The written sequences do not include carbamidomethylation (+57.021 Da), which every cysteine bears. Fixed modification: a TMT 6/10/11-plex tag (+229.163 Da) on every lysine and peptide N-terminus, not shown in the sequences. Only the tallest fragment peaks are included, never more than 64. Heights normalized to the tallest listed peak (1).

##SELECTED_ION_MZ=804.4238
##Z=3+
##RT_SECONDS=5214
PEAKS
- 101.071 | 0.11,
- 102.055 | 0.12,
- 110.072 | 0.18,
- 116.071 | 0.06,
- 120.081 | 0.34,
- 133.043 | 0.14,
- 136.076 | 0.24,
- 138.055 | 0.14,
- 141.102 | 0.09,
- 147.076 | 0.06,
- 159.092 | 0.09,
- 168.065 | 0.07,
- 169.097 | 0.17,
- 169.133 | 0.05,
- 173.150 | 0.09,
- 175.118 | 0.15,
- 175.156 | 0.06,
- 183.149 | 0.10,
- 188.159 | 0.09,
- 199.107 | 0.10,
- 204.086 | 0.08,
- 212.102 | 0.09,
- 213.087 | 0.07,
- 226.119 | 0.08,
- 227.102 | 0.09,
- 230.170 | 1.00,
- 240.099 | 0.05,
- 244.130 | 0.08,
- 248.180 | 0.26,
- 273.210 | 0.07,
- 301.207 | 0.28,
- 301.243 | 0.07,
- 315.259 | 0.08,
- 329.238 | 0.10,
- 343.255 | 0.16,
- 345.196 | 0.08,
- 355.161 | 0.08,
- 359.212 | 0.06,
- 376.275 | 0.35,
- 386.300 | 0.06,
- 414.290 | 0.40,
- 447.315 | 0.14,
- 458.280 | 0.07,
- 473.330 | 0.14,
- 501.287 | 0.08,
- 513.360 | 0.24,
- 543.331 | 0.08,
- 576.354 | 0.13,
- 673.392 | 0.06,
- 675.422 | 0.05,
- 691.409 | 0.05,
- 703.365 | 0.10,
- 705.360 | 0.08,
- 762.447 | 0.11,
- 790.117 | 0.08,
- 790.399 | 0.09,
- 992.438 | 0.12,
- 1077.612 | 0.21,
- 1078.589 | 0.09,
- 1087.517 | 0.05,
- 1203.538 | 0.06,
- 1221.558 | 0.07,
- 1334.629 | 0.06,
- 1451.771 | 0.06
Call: AELCSSDQTLPAFSVEAK [secure]
Mods: only the fixed ones | Molecular formula: C99[13C]8H173N23[15N]2O35S | Calculated monoisotopic mass: 2410.2456 Da | Mass error: +1.7 ppm | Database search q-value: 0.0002 | Observed mass: 2410.250 Da | Order not shown by the fragments: E2-L3, S6-D7, Q8-T9, P11-F13
Interpreted peaks: 101.071 Imm-Q, 102.055 Imm-E, 120.081 Imm-F, 133.043 Imm-C(cam), 230.170 tag ion, 273.210 a1, 301.207 b1, 376.275 y1, 447.315 y2, 543.331 b3, 576.354 y3, 675.422 y4, 703.365 b4, 762.447 y5, 790.399 b5, 992.438 b7, 1077.612 y8, 1203.538 b9-H2O, 1221.558 b9, 1334.629 b10

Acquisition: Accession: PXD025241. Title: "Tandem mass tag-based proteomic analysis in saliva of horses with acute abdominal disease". The sample was taken from Equus caballus. The sample: material: saliva; mixed conditions: acute abdominal disease and healthy horses with pooled internal standard. The protein sample was treated with trypsin for digestion. Instrument: Q Exactive Plus.